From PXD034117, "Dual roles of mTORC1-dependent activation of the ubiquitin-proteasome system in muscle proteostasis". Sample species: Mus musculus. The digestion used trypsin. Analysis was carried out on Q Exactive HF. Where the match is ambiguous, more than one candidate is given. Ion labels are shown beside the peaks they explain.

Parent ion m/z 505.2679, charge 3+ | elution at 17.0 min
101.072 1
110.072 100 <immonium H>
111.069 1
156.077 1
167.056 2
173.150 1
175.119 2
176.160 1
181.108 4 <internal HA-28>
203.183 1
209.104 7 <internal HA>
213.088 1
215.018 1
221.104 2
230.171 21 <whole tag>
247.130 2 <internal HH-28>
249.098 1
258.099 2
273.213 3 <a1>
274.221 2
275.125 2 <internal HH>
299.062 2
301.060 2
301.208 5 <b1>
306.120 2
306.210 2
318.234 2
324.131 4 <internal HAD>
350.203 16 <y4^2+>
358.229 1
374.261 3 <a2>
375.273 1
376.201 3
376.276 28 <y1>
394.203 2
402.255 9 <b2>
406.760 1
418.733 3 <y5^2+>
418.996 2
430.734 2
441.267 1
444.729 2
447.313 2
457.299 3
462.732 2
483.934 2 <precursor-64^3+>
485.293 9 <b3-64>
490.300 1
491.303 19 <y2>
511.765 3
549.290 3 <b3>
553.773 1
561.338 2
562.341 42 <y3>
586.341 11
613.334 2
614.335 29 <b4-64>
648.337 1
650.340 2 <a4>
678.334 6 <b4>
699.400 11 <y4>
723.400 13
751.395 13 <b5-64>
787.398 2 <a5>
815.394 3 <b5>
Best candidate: [+229.1629]-ATM[+15.9949]EHHADK[+229.1629]
ID confidence: high
Close rivals: n/a
PTMs: a TMT 6/10/11-plex tag on the N-terminus, oxidation on M3 and a TMT 6/10/11-plex tag on K9; Monoisotopic mass: 1512.7761 Da; Precursor mass error: +3.8 ppm; Matched intensity: 80%; Bond coverage: 8 of 8; Source protein: [Pyruvate dehydrogenase (acetyl-transferring)] kinase isozyme 1, mitochondrial (Pdk1, Q8BFP9); Measured neutral mass: 1512.782 Da; Stretches of unproven order: none